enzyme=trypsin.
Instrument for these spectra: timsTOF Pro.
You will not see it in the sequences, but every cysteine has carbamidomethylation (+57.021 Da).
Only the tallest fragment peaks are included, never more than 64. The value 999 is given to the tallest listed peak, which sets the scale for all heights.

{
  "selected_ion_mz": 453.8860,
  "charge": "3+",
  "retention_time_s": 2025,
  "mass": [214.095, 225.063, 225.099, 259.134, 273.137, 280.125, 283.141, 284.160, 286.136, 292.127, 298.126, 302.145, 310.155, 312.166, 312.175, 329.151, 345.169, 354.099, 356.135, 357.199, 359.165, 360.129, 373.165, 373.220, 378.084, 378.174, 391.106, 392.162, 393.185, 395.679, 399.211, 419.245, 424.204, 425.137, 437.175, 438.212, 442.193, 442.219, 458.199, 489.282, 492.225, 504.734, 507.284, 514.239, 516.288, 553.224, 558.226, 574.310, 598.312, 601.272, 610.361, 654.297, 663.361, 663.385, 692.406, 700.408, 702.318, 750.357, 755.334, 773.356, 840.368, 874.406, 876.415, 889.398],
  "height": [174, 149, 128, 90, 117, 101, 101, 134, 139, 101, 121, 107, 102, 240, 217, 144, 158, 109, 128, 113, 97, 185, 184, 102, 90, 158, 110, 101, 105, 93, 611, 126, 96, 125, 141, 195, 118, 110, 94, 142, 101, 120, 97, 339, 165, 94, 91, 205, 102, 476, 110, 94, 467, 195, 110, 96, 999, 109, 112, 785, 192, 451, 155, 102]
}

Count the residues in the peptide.
Its length is 11 residues.

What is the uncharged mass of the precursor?
1358.636 Da; that is (m/z − 1.00728) times 3.

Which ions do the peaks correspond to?
702.318 y6
773.356 y7
399.211 y3
601.272 y5
874.406 y8
514.239 y4
312.175 y2
373.165 b2
345.169 a2
378.174 y7-H2O²⁺
225.099 internal-SH

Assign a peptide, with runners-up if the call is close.
WWITATSDSHR
Estimated probability: 99%

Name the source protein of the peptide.
Phosphoesterase (CCNA_01190, A0A0H3C7I9), residues 307 to 317.